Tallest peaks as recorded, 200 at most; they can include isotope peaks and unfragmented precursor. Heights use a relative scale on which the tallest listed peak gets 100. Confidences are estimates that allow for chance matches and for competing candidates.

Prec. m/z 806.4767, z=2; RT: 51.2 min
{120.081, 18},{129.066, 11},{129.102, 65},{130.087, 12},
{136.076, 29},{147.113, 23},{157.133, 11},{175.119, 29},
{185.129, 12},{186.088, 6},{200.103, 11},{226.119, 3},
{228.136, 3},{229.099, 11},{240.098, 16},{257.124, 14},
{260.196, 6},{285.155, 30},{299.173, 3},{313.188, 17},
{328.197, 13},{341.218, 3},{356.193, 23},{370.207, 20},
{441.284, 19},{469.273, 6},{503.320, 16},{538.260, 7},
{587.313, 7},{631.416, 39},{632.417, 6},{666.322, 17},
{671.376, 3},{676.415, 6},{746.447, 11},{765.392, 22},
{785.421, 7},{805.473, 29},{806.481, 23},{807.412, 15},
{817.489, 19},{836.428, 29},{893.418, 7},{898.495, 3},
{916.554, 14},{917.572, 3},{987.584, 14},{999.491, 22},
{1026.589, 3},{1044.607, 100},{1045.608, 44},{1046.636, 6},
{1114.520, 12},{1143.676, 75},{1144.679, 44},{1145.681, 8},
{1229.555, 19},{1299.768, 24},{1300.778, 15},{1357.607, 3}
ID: IAQGVVGAVADKGSVLK
How sure: 99%
Modified residues: none; Chemical formula: C71H126N20O22; Error: +2.0 ppm; Intensity explained: 69%; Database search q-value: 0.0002; Neutral mass: 1610.939 Da
Assignments: y11 (1044.61), y12 (1143.68), y1-H2O (129.10), y11 iso1 (1045.61), y12 iso1 (1144.68), y6 (631.42), internal QGV (285.16), y14 (1299.77), precursor++ (806.48), y1 (147.11), internal AQGV (356.19), b4 (370.21), a5 (441.28), y8 (817.49), b3 (313.19), y5 (503.32), y14 iso1 (1300.78), y9 (916.55), internal AQG (257.12), y10 (987.58), y1-NH3 (130.09), b2 (185.13), y7 (746.45), internal GA (129.07), a2 (157.13), internal AQ (200.10), y12 iso2 (1145.68), y2 (260.20), b5 (469.27), y6 iso1 (632.42), internal QG (186.09), internal VGA (228.14), internal GAVA (299.17), y11-H2O (1026.59)

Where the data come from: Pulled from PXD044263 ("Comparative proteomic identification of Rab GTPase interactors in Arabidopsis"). Source organism: Arabidopsis thaliana. Experimental condition: strain: Col-0; material: roots; treatment: naphthyl acetic acid; dose: 5 µM; time: 3 days after treatment (17 days growth); medium: 0.3x Murashige and Skoog, 1% sucrose, liquid; extract: anti-GFP co-immunoprecipitation of crosslinked microsomes. The protease used was trypsin. The data come from Q Exactive.